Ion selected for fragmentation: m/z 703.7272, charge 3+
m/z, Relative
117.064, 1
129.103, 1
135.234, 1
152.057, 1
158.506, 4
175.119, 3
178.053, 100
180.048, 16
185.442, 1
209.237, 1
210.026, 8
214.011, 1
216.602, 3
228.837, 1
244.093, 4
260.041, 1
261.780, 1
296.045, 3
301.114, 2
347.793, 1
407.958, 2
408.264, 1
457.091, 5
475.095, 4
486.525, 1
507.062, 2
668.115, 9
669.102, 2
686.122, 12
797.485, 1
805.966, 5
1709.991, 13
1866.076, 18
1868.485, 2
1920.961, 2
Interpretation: DQGVVVNNVKTGTPAAQIGLK 0.90
Mods: none | Precursor error: +0.4 ppm | Protein: Periplasmic serine endoprotease DegP (degP, P0C0V1) | Residues: 408-428 | Neutral mass: 2108.160 Da | Stretches of unproven order: D1-Q2, V6-T13, P14-K21
Marked peaks: 129.103 (y1-18), 244.093 (b2), 301.114 (b3), 797.485 (y8), 805.966 (y16(2+)), 1709.991 (y17), 1866.076 (y19)

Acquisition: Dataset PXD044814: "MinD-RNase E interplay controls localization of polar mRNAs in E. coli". The material is from Escherichia coli. The sample: strain: chi1488 (minicell-producing); material: minicells (cell poles); extract: anti-GFP pull-down of MS2-GFP-bound RNA, on-bead tryptic digest. The peptides come from proteins digested with trypsin. Instrument | Q Exactive Plus. Processing: isotope clusters collapsed and converted to charge 1; other peaks left as measured.